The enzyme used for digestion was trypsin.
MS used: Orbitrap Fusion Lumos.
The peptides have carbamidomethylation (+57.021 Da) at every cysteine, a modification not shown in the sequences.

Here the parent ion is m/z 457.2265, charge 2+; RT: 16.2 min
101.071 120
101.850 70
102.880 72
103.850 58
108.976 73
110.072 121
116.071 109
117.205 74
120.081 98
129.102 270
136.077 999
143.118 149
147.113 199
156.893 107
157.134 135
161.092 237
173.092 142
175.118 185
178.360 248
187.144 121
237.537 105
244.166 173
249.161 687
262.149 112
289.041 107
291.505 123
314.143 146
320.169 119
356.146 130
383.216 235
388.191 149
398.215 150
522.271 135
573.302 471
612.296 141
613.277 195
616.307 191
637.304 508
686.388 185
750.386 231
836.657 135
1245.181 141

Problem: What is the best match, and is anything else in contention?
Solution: {"YLDM[Oxidation]ISR": "secure, 99%"}

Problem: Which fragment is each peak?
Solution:
mz,ion
136.077,Y immonium
175.118,y1
249.161,a2
262.149,y2
522.271,y4
573.302,y5-CH4SO
637.304,y5
686.388,y6-CH4SO
750.386,y6